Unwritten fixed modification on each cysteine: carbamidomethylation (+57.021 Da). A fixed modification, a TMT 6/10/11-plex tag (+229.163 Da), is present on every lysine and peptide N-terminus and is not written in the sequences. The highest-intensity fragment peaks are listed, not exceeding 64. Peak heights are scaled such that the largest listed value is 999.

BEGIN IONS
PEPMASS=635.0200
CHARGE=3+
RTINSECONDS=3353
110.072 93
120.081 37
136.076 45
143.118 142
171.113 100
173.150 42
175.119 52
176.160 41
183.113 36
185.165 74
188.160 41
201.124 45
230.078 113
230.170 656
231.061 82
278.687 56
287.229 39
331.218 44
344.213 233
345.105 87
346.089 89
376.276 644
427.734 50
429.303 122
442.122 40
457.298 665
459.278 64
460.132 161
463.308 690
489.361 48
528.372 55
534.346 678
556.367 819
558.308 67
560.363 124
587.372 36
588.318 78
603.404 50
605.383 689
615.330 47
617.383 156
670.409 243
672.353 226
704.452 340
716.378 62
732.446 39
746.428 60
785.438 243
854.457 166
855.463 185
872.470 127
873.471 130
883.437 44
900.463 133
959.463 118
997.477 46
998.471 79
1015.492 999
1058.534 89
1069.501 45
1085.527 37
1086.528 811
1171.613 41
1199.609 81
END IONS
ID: NLVNDDDAIVAASK
Confidence: high, 90%
Runners-up: none in contention
Modifications: only the fixed ones
Formula: C76[13C]8H141N19[15N]2O28
Intensity explained: 79%
Protein match: Ubiquitin-protein ligase E3A (Ube3a, O08759)
Position in protein: 355-368
Measured neutral mass: 1902.038 Da
Order not shown by the fragments: none
Identified fragments:
* 376.276 = y1
* 463.308 = y2
* 534.346 = y3
* 605.383 = y4
* 704.452 = y5
* 344.213 = b1
* 457.298 = b2
* 556.367 = b3
* 670.409 = b4
* 785.438 = b5
* 900.463 = b6
* 1015.492 = b7
* 1086.528 = b8
* 1199.609 = b9
* 587.372 = y4-18
* 883.437 = b6-17
* 997.477 = b7-18
* 998.471 = b7-17
* 1069.501 = b8-17
* 429.303 = a2
* 528.372 = a3
* 1058.534 = a8
* 1171.613 = a9
* 143.118 = internal VA-28
* 171.113 = internal VA
* 230.078 = internal ND
* 231.061 = internal DD
* 345.105 = internal NDD
* 346.089 = internal DDD
* 460.132 = internal NDDD
* 230.170 = tag ion
Further peaks fit a co-eluting peptide: EAGAGGLSIAVEGPSK (3+), giving b4 558.308, y3 560.363, b5 615.330, y4 617.383, b6 672.353, y5 746.428, b8 872.470

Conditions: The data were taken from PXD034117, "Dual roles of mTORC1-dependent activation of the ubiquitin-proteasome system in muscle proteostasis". The sample comes from Mus musculus. The sample: material: skeletal muscle. Digest: trypsin. Recorded on Q Exactive HF.